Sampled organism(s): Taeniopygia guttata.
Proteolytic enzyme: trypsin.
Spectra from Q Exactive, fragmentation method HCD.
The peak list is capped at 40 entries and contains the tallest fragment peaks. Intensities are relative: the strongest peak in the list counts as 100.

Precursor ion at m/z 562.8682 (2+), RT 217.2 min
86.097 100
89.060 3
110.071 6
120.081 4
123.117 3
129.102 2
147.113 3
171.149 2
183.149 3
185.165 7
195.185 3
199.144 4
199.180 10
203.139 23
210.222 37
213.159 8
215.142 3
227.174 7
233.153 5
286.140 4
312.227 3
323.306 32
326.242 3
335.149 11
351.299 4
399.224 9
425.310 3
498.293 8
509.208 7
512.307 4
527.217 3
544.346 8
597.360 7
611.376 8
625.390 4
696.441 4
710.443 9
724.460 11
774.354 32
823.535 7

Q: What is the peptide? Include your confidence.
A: LLGDILVVVLA (0.99)

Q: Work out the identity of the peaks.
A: [(86.10, "imm. L/I"), (203.14, "y2"), (724.46, "b7"), (199.18, "a2"), (399.22, "b4"), (213.16, "int LV"), (227.17, "b2"), (185.17, "int LV-CO"), (823.54, "b8"), (199.14, "int VV"), (286.14, "int LGD"), (625.39, "b6"), (512.31, "b5"), (425.31, "int ILVV"), (312.23, "int LVV"), (326.24, "int ILV"), (171.15, "int VV-CO")]